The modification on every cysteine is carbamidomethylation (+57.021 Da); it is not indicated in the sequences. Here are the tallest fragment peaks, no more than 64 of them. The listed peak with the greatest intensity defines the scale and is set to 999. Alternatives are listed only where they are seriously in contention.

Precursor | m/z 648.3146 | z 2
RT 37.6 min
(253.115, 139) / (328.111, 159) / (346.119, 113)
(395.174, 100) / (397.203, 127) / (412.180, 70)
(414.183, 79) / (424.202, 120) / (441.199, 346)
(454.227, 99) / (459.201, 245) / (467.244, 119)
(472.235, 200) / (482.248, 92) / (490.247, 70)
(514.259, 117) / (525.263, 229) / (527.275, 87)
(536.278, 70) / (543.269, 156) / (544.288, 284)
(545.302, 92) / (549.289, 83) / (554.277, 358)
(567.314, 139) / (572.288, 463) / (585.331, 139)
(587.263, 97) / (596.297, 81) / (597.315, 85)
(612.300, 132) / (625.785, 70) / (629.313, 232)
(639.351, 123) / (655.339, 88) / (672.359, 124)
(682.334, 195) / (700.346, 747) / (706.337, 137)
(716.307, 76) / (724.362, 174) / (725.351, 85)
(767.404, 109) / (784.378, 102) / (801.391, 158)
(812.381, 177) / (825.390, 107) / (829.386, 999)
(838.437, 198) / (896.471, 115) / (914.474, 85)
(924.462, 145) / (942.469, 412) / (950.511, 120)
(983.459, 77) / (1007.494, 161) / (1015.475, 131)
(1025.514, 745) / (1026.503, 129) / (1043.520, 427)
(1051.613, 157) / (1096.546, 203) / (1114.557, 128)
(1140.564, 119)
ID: ESELLGAELTAY (99%)
Modified residues: none
Molecular formula: C57H90N12O22
Theoretical neutral mass: 1294.6293 Da
Backbone bonds with an ion: 9 of 11
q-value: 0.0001
Stretches of unproven order: E1-E3
Fragment matches: 253.12 y2, 328.11 b3-18, 346.12 b3, 441.20 b4-18, 459.20 b4, 467.24 y4, 554.28 b5-18, 572.29 b5, 596.30 y5, 629.31 b6, 682.33 b7-18, 700.35 b7, 706.34 y7-18, 724.36 y7, 801.39 a8, 829.39 b8, 914.47 a9, 924.46 b9-18, 942.47 b9, 950.51 y9, 1025.51 b10-18, 1043.52 b10, 1096.55 b11-18, 1114.56 b11

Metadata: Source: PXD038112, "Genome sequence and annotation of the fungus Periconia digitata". The sample derives from Periconia digitata. The sample: strain: Y3 (CNCM I-4278); material: mycelium. Cleavage enzyme: trypsin. The instrument in this experiment was timsTOF Pro.